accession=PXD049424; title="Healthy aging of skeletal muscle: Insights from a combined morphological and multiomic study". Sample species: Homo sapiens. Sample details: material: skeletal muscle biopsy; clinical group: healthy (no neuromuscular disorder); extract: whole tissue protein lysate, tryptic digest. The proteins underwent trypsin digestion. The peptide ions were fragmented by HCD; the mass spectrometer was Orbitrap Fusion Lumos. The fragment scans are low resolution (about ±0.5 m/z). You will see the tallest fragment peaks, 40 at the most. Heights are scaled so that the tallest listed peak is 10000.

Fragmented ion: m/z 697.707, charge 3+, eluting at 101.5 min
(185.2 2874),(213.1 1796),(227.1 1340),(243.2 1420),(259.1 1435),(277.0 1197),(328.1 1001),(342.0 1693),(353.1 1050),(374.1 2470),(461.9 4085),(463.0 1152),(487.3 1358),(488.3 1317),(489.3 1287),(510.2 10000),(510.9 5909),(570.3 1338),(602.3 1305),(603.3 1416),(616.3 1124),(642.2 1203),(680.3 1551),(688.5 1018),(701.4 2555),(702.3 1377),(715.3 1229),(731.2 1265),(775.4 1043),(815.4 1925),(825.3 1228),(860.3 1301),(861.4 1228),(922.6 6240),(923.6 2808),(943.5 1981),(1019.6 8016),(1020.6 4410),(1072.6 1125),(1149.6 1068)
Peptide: VIDPEFLEEPPALAFLYK
Match confidence: 0.90
Could also be: none found
PTMs: none
Chemical formula: C102H151N19O28
Calculated mass: 2090.0976 Da
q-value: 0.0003
Organism: Homo sapiens
Precursor neutral mass: 2090.099 Da
Residues the ladder does not order: V1-I2, P4-F6, L7-E8, P11-A14, F15-K18
Peak identities: 570.3 [y4], 922.6 [y8], 461.9 [y8²⁺], 1019.6 [y9], 510.2 [y9²⁺], 213.1 [b2], 328.1 [b3], 701.4 [b6], 943.5 [b8], 1072.6 [b9], 185.2 [a2], 702.3 [b6 iso1], 923.6 [y8 iso1], 1020.6 [y9 iso1]